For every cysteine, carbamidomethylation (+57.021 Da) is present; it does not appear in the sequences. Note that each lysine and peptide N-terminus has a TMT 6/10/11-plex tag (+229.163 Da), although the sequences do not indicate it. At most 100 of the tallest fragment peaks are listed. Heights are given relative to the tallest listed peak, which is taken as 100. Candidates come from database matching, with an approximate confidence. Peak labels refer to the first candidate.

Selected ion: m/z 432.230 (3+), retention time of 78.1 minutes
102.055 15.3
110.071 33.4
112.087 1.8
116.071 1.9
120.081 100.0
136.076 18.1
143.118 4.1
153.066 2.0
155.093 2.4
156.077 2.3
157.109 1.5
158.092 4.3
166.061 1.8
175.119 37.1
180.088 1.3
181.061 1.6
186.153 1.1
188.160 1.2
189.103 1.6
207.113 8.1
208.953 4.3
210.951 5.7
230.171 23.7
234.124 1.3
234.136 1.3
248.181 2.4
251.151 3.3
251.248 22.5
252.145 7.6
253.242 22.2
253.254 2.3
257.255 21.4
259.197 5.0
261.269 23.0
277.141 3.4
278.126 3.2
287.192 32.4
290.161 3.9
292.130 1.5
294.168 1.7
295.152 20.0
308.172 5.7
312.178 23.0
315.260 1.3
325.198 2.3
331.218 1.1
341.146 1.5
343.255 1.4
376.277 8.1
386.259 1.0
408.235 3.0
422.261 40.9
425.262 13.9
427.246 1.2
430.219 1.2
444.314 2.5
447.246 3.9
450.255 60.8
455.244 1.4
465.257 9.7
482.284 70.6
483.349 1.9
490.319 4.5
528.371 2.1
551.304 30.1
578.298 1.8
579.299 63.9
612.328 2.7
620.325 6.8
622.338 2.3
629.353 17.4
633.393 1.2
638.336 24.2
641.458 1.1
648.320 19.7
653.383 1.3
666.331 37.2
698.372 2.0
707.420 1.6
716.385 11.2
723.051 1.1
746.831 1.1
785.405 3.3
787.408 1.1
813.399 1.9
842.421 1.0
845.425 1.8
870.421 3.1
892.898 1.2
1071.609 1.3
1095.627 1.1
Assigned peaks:
175.119 y1+
312.178 y2+
425.262 y3+
482.284 y4+
629.353 y5+
716.385 y6+
845.425 y7+
287.192 b1+
450.255 b2+
579.299 b3+
666.331 b4+
813.399 b5+
870.421 b6+
157.109 y1-H2O+
158.092 y1-NH3+
294.168 y2-H2O+
295.152 y2-NH3+
408.235 y3-NH3+
465.257 y4-NH3+
612.328 y5-NH3+
698.372 y6-H2O+
648.320 b4-H2O+
259.197 a1+
422.261 a2+
551.304 a3+
638.336 a4+
785.405 a5+
842.421 a6+
251.151 internal LH
292.130 internal SFG
308.172 internal GLH
455.244 internal FGLH
102.055 immonium E
110.071 immonium H
112.087 immonium R-NH3
120.081 immonium F
136.076 immonium Y
230.171 whole tag
Ranking:
1. GYESFGLHR	99%
PTMs: only the fixed ones | Elemental formula: C56[13C]4H88N15[15N]O16 | Theoretical neutral mass: 1293.6669 Da | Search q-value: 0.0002 | From protein: 1,4-alpha-glucan branching enzyme (MGAL_10B043786, A0A8B6GUQ8) | Protein's organism: Mytilus galloprovincialis | Order taken from the database: none

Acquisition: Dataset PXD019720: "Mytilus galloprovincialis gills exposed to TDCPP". Sample origin: Mytilus galloprovincialis. For digestion, trypsin was used. Recorded on LTQ Orbitrap Elite.